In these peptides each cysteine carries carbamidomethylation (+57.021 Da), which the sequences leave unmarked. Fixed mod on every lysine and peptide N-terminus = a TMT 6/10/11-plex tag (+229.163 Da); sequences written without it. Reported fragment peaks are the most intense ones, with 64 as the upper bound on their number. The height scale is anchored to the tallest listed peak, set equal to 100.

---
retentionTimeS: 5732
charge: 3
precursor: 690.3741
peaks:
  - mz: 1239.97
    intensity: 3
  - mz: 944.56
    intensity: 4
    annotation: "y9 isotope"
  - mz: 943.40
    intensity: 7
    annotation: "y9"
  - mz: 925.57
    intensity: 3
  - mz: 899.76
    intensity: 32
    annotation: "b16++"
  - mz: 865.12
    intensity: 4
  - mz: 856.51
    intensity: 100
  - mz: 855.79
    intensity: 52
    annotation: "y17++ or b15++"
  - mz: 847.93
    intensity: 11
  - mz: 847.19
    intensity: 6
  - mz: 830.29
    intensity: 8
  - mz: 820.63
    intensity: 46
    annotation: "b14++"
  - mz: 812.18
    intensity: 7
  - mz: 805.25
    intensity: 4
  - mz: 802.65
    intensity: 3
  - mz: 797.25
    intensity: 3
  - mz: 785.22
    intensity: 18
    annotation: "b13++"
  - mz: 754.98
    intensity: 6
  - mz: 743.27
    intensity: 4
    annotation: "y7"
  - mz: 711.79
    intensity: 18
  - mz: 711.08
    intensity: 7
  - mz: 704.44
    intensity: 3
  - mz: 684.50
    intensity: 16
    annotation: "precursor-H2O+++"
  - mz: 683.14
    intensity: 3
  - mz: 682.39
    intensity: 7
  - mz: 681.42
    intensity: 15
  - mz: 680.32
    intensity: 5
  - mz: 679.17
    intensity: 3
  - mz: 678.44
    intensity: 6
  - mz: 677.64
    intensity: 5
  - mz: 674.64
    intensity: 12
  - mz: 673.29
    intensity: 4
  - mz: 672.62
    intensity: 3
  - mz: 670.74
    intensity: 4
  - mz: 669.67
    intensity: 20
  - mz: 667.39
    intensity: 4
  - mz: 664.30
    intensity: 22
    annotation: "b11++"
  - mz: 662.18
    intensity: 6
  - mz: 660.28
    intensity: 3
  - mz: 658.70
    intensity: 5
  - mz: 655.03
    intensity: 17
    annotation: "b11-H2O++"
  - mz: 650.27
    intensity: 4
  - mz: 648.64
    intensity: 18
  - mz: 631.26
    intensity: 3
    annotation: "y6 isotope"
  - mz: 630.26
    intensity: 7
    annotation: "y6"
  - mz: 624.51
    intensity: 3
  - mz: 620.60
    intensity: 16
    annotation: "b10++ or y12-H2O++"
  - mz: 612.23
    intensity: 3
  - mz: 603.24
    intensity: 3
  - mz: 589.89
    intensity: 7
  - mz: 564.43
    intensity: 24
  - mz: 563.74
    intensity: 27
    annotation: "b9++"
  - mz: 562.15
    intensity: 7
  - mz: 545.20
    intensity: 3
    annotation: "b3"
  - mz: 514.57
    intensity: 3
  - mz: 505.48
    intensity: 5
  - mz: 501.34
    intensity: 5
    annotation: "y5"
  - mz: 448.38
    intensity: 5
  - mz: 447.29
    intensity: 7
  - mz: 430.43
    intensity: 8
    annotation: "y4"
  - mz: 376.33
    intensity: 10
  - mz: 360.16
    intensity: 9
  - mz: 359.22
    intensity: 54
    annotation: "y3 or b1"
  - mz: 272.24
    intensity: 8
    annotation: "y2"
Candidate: EGEPIGTNVISIEAASPR
Certainty: near certain, 99%
Molecular formula: C86[13C]4H150N23[15N]O31; Theoretical neutral mass: 2068.1003 Da; Error: +0.1 ppm; Explained intensity: 47%; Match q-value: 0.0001; Protein match: Protocadherin Fat 4 (Fat4, Q2PZL6); Residues: 1640-1657; Species: Mus musculus; Observed mass: 2068.100 Da

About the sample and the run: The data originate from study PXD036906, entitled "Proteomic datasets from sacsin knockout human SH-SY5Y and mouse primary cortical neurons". The specimen is from Mus musculus. The protease used was trypsin. Fragment ions were generated by CID. Fragments were measured at unit resolution, so match them within 0.5 m/z.